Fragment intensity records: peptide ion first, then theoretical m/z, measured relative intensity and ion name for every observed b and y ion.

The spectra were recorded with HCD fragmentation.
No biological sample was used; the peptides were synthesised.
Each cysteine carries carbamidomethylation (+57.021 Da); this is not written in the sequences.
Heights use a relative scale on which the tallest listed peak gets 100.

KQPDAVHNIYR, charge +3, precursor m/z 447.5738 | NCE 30
<peaks>
- {175.119, 37} y1
- {257.161, 12} b2
- {338.182, 14} y2
- {351.688, 39} y5++
- {401.222, 3} y6++
- {436.741, 17} y7++
- {445.728, 3} b8++
- {451.266, 18} y3
- {469.241, 3} b4
- {494.254, 27} y8++
- {502.270, 4} b9++
- {542.780, 100} y9++
- {565.309, 64} y4
- {639.346, 4} b6
- {702.368, 68} y5
- {801.437, 12} y6
- {872.474, 9} y7
- {987.501, 13} y8
</peaks>

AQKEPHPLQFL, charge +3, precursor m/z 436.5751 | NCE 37
<peaks>
- {110.071, 28} Imm-H
- {132.102, 100} y1
- {200.103, 52} b2
- {279.170, 25} y2
- {328.198, 6} b3
- {346.180, 30} b6++
- {394.706, 18} b7++
- {451.248, 15} b8++
- {457.241, 28} b4
- {691.352, 59} b6
- {901.489, 10} b8
</peaks>

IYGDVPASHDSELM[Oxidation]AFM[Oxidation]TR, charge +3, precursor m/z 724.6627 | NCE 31
<peaks>
- {175.119, 8} y1
- {276.167, 4} y2
- {277.155, 26} b2
- {334.176, 5} b3
- {423.202, 6} y3
- {449.203, 13} b4
- {451.217, 2} y7++
- {548.271, 3} b5
- {570.270, 9} y4
- {641.308, 14} y5
- {685.297, 13} y11++
- {716.361, 3} b7
- {728.813, 15} y12++
- {764.332, 7} y13++
- {788.343, 9} y6
- {812.858, 100} y14++
- {862.393, 28} y15++
- {901.427, 7} y7
- {919.906, 4} y16++
- {948.417, 42} y17++
- {948.911, 28} b17++
- {1029.948, 16} y18++
- {1030.470, 15} y8
- {1055.479, 2} b10
- {1117.502, 9} y9
- {1232.529, 11} y10
- {1271.554, 3} b12
- {1369.588, 4} y11
- {1456.620, 3} y12
- {1527.657, 2} y13
- {1624.709, 4} y14
</peaks>

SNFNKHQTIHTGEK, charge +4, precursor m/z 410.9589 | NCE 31
<peaks>
- {147.113, 80} y1
- {202.082, 79} b2
- {286.145, 20} y5++
- {333.177, 43} y3
- {393.211, 22} y7++
- {431.562, 28} y11+++
- {434.225, 92} y4
- {480.585, 100} y12+++
- {525.770, 65} y9++
- {571.283, 76} y5
- {589.817, 25} y10++
- {646.839, 62} y11++
- {785.415, 23} y7
</peaks>

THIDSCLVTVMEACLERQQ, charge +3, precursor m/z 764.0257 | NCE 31
<peaks>
- {147.076, 28} y1
- {239.114, 36} b2
- {275.135, 8} y2
- {352.198, 19} b3
- {357.647, 6} b6++
- {417.200, 6} y6++
- {431.236, 73} y3
- {463.724, 14} b8++
- {467.225, 7} b4
- {514.247, 49} b9++
- {554.257, 6} b5
- {560.279, 87} y4
- {563.782, 5} b10++
- {629.302, 15} b11++
- {673.363, 52} y5
- {714.288, 35} b6
- {809.357, 6} b14++
- {827.372, 85} b7
- {833.393, 100} y6
- {904.431, 80} y7
- {926.440, 65} b8
- {1008.471, 24} b17++
- {1027.488, 35} b9
- {1033.473, 71} y8
- {1072.500, 7} b18++
- {1126.556, 24} b10
- {1164.514, 60} y9
- {1257.597, 6} b11
- {1263.582, 17} y10
- {1364.630, 17} y11
</peaks>

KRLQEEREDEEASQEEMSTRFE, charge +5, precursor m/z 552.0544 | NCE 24
<peaks>
- {148.060, 14} y1
- {295.129, 1} y2
- {505.246, 4} b12+++
- {534.257, 2} b13+++
- {552.278, 100} y4
- {576.943, 2} b14+++
- {619.957, 4} b15+++
- {639.310, 8} y5
- {662.971, 5} b16+++
- {721.847, 1} b11++
- {757.366, 5} b12++
- {770.350, 7} y6
- {800.882, 2} b13++
- {864.911, 3} b14++
- {899.393, 1} y7
- {929.432, 1} b15++
</peaks>

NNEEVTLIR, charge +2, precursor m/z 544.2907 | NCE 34
<peaks>
- {175.119, 32} y1
- {229.093, 38} b2
- {251.671, 1} y4++
- {288.203, 20} y2
- {358.136, 18} b3
- {401.287, 23} y3
- {487.178, 5} b4
- {502.335, 91} y4
- {601.403, 90} y5
- {730.446, 100} y6
- {859.488, 76} y7
- {973.531, 5} y8
</peaks>

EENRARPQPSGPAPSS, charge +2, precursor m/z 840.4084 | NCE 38
<peaks>
- {106.050, 1} y1
- {193.082, 8} y2
- {259.092, 3} b2
- {290.135, 100} y3
- {361.172, 4} y4
- {373.135, 1} b3
- {458.225, 8} y5
- {491.247, 4} b8++
- {515.246, 6} y6
- {529.237, 10} b4
- {539.773, 2} b9++
- {583.289, 5} b10++
- {600.274, 4} b5
- {602.278, 2} y7
- {611.800, 7} b11++
- {654.344, 4} y13++
- {660.326, 7} b12++
- {695.845, 11} b13++
- {699.331, 23} y8
- {711.366, 51} y14++
- {744.371, 3} b14++
- {756.375, 8} b6
- {775.887, 20} y15++
- {787.887, 15} b15++
- {853.427, 2} b7
- {924.442, 7} y10
- {981.486, 3} b8
- {1080.543, 3} y11
- {1151.580, 9} y12
- {1222.592, 1} b11
</peaks>

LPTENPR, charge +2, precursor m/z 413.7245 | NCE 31
<peaks>
- {175.119, 13} y1
- {211.144, 6} b2
- {272.172, 7} y2
- {308.656, 2} y5++
- {357.182, 100} y6++
- {386.215, 5} y3
- {515.257, 15} y4
- {616.305, 45} y5
- {652.330, 4} b6
- {713.358, 28} y6
</peaks>

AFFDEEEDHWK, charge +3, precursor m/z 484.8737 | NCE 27
<peaks>
- {147.113, 5} y1
- {219.113, 19} b2
- {333.192, 9} y2
- {357.664, 1} y5++
- {366.181, 1} b3
- {422.185, 2} y6++
- {470.251, 6} y3
- {486.707, 11} y7++
- {544.220, 32} y8++
- {585.278, 5} y4
- {617.754, 100} y9++
- {691.288, 13} y10++
- {714.321, 10} y5
- {843.363, 12} y6
- {972.406, 15} y7
- {1087.433, 14} y8
- {1234.501, 1} y9
</peaks>

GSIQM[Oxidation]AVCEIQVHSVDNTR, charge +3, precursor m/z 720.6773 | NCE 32
<peaks>
- {175.119, 15} y1
- {258.145, 12} b3
- {390.210, 39} y3
- {414.702, 12} y7++
- {584.807, 13} y10++
- {649.328, 15} y11++
- {691.337, 74} y6
- {729.344, 99} y12++
- {778.878, 51} y13++
- {814.396, 65} y14++
- {828.396, 100} y7
- {828.398, 100} b15++
- {887.914, 42} y15++
- {927.464, 51} y8
- {1055.523, 40} y9
- {1168.607, 13} y10
- {1297.650, 13} y11
</peaks>

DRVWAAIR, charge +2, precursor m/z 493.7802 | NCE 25
<peaks>
- {175.119, 15} y1
- {272.135, 4} b2
- {288.203, 1} y2
- {350.182, 1} b6++
- {358.216, 1} y6++
- {359.240, 1} y3
- {371.204, 1} b3
- {430.277, 3} y4
- {436.267, 100} y7++
- {557.283, 1} b4
- {616.357, 8} y5
- {628.320, 2} b5
- {699.357, 7} b6
- {715.425, 9} y6
- {812.441, 11} b7
</peaks>

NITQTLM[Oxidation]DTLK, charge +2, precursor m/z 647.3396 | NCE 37
<peaks>
- {147.113, 54} y1
- {228.134, 100} b2
- {260.197, 25} y2
- {312.157, 20} y5++
- {329.182, 33} b3
- {361.245, 61} y3
- {368.699, 3} y6++
- {476.271, 49} y4
- {623.307, 51} y5
- {736.391, 35} y6
- {837.439, 73} y7
- {965.497, 14} y8
- {1066.545, 54} y9
</peaks>